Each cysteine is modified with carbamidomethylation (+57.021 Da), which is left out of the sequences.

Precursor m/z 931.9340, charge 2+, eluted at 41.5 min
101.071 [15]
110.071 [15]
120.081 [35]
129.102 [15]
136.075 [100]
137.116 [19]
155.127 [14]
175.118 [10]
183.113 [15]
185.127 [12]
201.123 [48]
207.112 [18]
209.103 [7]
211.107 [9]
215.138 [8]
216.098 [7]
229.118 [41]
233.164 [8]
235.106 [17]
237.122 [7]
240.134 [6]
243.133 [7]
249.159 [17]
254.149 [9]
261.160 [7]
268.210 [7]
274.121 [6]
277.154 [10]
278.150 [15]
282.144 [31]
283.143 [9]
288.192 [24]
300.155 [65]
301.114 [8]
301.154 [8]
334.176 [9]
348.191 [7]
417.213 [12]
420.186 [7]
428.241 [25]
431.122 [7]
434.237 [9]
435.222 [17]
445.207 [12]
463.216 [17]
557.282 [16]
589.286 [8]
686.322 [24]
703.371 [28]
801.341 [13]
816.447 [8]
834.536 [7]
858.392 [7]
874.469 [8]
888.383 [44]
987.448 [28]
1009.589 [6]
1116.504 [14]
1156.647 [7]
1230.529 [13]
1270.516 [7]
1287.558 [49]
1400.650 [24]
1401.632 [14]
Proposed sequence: EVAYLGNEVSDEECLK(+8.01) (99%)
Modified residues: a heavy SILAC label on K16
Monoisotopic mass: 1861.8495 Da
Mass error: +2.1 ppm
Intensity explained: 66%
Protein: N-acylneuraminate cytidylyltransferase (CMAS, Q8NFW8)
Protein positions: 367-382
Taxon: Homo sapiens
Neutral mass: 1861.853 Da
Marked peaks: 155.127 [y1], 268.210 [y2], 428.241 [y3], 557.282 [y4], 686.322 [y5], 888.383 [y7], 987.448 [y8], 1116.504 [y9], 1230.529 [y10], 1287.558 [y11], 1400.650 [y12], 229.118 [b2], 300.155 [b3], 463.216 [b4], 137.116 [y1-18], 1270.516 [y11-17], 211.107 [b2-18], 282.144 [b3-18], 445.207 [b4-18], 858.392 [b8-18], 201.123 [a2], 435.222 [a4], 207.112 [int(AY-28)], 235.106 [int(AY)], 249.159 [int(YL-28)], 274.121 [int(CL)], 277.154 [int(YL)], 301.114 [int(GNE)], 334.176 [int(VAY)], 348.191 [int(AYL)], 136.075 [imm. Y]

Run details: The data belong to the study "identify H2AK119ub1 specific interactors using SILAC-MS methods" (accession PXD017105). Source species: Homo sapiens. The sample: strain: HEK293T; material: nuclear extract pull-down; extract: mononucleosome pull-down, in-gel digest; bait: H2AK119ub1 mononucleosome and unmodified H2A mononucleosome mixed. Peptides were generated by digestion with trypsin. Fragmentation: HCD; instrument: Q Exactive.